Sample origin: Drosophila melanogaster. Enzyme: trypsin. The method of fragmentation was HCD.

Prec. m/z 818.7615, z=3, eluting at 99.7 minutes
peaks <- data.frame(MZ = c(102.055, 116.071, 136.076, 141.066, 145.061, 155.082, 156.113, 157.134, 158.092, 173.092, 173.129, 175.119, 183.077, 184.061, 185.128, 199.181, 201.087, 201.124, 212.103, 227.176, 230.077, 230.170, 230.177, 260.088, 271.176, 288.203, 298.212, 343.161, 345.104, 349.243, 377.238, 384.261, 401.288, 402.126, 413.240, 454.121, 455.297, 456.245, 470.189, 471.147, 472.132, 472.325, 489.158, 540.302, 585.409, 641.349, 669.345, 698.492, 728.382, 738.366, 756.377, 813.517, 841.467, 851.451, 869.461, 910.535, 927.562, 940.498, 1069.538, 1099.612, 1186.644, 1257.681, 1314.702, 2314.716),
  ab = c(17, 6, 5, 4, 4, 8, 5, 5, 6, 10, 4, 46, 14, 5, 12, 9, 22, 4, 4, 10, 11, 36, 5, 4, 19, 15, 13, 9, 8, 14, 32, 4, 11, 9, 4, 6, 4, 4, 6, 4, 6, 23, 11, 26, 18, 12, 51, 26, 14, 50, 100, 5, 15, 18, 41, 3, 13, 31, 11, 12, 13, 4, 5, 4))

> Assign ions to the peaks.
| m/z | ion |
|---|---|
| 175.119 | y1 +R |
| 288.203 | y2 +L |
| 401.288 | y3 +L |
| 472.325 | y4 +A |
| 585.409 | y5 +L |
| 698.492 | y6 +L |
| 813.517 | y7 +D |
| 927.562 | y8 +N |
| 1099.612 | y10 +GD |
| 1186.644 | y11 +S |
| 1257.681 | y12 +A |
| 1314.702 | y13 +G |
| 377.238 | b1 +[TMT6plex]-F |
| 540.302 | b2 +Y |
| 669.345 | b3 +E |
| 756.377 | b4 +S |
| 869.461 | b5 +L |
| 940.498 | b6 +A |
| 1069.538 | b7 +E |
| 158.092 | y1-NH3 |
| 271.176 | y2-NH3 |
| 384.261 | y3-NH3 |
| 455.297 | y4-NH3 |
| 910.535 | y8-NH3 |
| 738.366 | b4-H2O |
| 851.451 | b5-H2O |
| 349.243 | a1 |
| 641.349 | a3 |
| 728.382 | a4 |
| 841.467 | a5 |
| 145.061 | internal-SG |
| 157.134 | internal-LA-CO |
| 173.092 | internal-AE-CO |
| 173.129 | internal-SL-CO |
| 183.077 | internal-AE-H2O |
| 185.128 | internal-LA |
| 199.181 | internal-LL-CO |
| 201.087 | internal-AE |
| 201.124 | internal-SL |
| 227.176 | internal-LL |
| 230.077 | internal-DN |
| 260.088 | internal-SGD |
| 298.212 | internal-LLA |
| 343.161 | internal-NDL |
| 345.104 | internal-DND |
| 402.126 | internal-GDND |
| 413.240 | internal-DLLA |
| 456.245 | internal-NDLL |
| 102.055 | immonium E |
| 136.076 | immonium Y |
| 230.170 | cleaved tag |

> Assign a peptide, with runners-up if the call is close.
[TMT6plex]-FYESLAEAGASGDNDLLALLR (confidence 0.99)

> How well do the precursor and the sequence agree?
Computed m/z 818.7620, giving -0.6 ppm error.